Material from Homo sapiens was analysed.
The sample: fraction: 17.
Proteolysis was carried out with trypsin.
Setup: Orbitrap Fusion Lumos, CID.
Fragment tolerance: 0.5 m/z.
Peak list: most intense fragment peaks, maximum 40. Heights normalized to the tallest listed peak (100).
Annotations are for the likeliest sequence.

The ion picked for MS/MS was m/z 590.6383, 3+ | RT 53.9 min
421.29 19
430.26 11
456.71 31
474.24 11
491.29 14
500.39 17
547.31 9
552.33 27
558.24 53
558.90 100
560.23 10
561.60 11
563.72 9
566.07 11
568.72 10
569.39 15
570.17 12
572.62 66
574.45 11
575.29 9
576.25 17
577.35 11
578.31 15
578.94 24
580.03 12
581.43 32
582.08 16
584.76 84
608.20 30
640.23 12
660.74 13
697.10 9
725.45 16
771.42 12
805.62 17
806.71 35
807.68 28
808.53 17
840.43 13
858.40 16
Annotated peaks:
ion	m/z
y5	608.20
y6	771.42
y7	858.40
b2	430.26
b7²⁺	456.71
b8²⁺	500.39
b9²⁺	582.08
prec-H2O³⁺	584.76
Sequence: (tmt)-TVPGEQASYGTFQR - strong, 90%
Modified residues: a TMT 6/10/11-plex tag on the N-terminus
Chemical formula: C75[13C]4H121N20[15N]O25
Mass error: -0.9 ppm
Share of listed intensity explained: 25%
Precursor neutral mass: 1768.893 Da
Order not fixed by the main ion series: T1-V2, P3-A7, G10-R14